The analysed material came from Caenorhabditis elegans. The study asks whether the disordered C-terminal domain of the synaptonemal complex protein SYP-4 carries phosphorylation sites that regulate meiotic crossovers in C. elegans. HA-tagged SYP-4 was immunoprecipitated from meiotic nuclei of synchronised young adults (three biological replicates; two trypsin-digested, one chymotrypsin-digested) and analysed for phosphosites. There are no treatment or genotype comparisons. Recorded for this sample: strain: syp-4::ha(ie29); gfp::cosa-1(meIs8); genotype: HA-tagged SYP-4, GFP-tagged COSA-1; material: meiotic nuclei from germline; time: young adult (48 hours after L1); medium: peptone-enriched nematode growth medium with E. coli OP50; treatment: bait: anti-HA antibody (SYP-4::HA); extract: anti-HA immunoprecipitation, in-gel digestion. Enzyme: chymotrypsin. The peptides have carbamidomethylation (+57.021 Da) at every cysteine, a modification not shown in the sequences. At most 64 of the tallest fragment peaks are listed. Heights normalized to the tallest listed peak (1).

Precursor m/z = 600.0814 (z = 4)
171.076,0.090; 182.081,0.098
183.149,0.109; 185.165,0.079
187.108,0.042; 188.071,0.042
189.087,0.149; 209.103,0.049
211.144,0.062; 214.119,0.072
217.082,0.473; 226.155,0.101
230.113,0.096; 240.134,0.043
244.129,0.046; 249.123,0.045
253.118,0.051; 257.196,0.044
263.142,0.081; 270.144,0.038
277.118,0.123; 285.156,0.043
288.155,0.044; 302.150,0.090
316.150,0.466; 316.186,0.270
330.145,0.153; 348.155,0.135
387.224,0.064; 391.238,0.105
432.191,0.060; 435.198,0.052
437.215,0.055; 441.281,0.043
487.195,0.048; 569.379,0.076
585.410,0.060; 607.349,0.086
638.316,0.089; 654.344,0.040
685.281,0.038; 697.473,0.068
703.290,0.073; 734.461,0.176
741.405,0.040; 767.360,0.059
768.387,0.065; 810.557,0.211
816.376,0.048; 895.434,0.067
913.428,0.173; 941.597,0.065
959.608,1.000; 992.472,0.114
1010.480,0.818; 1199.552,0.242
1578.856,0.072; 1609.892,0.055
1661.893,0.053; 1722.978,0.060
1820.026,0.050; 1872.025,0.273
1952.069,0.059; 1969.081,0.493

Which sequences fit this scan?
TDVLPPLTNDEKDPKSKKKLM 0.99

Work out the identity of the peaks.
959.61 y8, 1969.08 y17, 217.08 b2, 316.15 b3, 1872.03 y16, 734.46 y6, 189.09 a2, 183.15 LP-28 internal, 391.24 y3, 226.16 PK internal, 638.32 PPLTND internal, 263.14 y2, 569.38 PKSKK internal, 697.47 PKSKKK internal, 941.60 y8-18, 768.39 b14(2+), 211.14 LP internal, 1952.07 y17-17, 1661.89 y14, 244.13 KD internal, 288.16 a3, 257.20 KK internal, 441.28 PKSK internal

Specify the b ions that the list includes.
b2, b3 and b14.

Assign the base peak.
That's y8 at m/z 959.608, in other words the last 8 residues (PKSKKKLM), charge 1+.

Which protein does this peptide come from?
Elongation factor Tu, mitochondrial (tufm-1, G5ECM6), residues 435 to 455; it is shared, with other genes numbering 1.